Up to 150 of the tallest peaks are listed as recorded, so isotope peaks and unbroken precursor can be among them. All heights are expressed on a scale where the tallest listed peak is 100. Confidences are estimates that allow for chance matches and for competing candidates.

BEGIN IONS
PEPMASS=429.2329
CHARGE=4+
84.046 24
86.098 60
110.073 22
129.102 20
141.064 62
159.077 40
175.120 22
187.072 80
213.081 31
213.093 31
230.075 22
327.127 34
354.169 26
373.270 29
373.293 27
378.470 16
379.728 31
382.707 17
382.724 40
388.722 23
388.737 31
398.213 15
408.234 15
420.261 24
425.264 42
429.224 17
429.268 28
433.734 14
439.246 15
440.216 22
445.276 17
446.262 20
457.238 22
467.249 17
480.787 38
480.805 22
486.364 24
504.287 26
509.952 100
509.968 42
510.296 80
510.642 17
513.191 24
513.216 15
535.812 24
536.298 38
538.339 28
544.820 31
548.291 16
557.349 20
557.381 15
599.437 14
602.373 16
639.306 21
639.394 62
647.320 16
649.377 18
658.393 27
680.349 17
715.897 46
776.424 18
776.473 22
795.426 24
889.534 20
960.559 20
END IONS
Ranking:
#1 ADPDNLQALHTLHLR: fairly confident, 90%
Precursor mass error: +3.9 ppm
Matched intensity: 51%
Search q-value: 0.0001
From protein: Calpain-5 (CAPN5, O15484)
Residues: 599-613
Organism: Homo sapiens
Measured neutral mass: 1712.902 Da
Peak identities:
- 84.046: imm. Q-NH3
- 86.098: imm. L/I
- 110.073: imm. H
- 159.077: a2
- 175.120: y1
- 187.072: b2
- 230.075: int DN
- 379.728: y6-H2O^2
- 388.737: y6^2
- 408.234: y3-NH3
- 425.264: y3
- 440.216: int PDNL
- 445.276: y7^2
- 480.787: y8^2
- 509.952: y13^3
- 513.191: b5
- 535.812: y9-H2O^2
- 536.298: y9-NH3^2
- 538.339: y4
- 544.820: y9^2
- 548.291: y14^3
- 639.306: int PDNLQA
- 639.394: y5
- 649.377: y11-H2O^2
- 658.393: y11^2
- 715.897: y12^2
- 889.534: y7
- 960.559: y8

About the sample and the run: Species: Homo sapiens. Tryptic digest of 4 µg cell lysate injected directly on a 2 m, 100 µm i.d. monolithic silica C18 capillary column; 8 h gradient at 500 nL/min; TripleTOF 5600; UniProt search, 1% FDR. The protease here was trypsin. The spectra were recorded on TripleTOF 5600.